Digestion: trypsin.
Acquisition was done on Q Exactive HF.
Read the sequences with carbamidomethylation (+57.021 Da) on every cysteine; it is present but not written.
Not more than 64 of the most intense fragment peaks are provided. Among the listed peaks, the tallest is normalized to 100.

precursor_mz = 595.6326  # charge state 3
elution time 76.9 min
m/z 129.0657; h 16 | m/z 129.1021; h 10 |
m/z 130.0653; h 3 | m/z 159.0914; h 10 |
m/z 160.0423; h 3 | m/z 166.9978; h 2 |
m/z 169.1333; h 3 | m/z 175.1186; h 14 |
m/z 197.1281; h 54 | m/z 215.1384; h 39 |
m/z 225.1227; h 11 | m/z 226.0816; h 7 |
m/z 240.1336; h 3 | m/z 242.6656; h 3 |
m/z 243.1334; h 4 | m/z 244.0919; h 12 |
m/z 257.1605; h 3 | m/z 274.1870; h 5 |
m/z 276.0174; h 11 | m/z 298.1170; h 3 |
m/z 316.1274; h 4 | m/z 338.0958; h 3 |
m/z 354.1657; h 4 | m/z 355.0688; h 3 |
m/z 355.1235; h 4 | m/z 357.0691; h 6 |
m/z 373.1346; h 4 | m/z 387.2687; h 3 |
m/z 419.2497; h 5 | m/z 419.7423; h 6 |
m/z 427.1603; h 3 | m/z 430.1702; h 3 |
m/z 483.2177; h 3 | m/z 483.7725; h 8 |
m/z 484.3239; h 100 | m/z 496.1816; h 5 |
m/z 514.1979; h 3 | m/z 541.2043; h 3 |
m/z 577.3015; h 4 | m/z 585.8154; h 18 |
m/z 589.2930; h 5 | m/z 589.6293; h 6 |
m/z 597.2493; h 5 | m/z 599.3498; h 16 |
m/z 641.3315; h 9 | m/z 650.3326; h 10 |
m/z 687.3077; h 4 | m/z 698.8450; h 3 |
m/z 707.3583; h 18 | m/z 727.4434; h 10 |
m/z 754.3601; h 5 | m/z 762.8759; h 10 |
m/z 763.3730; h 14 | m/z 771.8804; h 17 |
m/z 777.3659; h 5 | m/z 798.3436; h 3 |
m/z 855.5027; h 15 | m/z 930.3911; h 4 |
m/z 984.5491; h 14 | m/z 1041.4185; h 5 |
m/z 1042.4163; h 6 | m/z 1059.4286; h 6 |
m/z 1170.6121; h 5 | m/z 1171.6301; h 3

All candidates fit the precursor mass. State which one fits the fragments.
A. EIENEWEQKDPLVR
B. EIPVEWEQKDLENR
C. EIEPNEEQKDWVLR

A; EIENEWEQKDPLVR. Count the b and y ions that match: 16 for A, 3 for B and 5 for C.

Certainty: 99%
Fragment ions: y4 = 484.32, a2 = 215.14, y9^2+ = 585.82, y11^2+ = 707.36, y12^2+ = 771.88, y5 = 599.35, y7 = 855.50, y12-NH3^2+ = 763.37, y8 = 984.55, y1 = 175.12, internal EN = 244.09, b2-H2O = 225.12, y6 = 727.44, y12-H2O^2+ = 762.88, imm W = 159.09, y10^2+ = 650.33, y10-H2O^2+ = 641.33, y8-H2O^2+ = 483.77, internal EN-H2O = 226.08, y7-NH3^2+ = 419.74, prec-H2O^3+ = 589.63, b8-NH3 isotope = 1042.42, y9 = 1170.61, b8-NH3 = 1041.42, b5-H2O = 597.25, y7-H2O^2+ = 419.25, y2 = 274.19, y9-NH3^2+ = 577.30, internal ENE-H2O = 355.12, b3-H2O = 354.17, b7 = 930.39, b2 = 243.13, internal EW = 316.13, internal ENE = 373.13, y2-NH3 = 257.16, y11-NH3^2+ = 698.85, y4^2+ = 242.67, internal EW-H2O = 298.12, y3 = 387.27, internal NEW = 430.17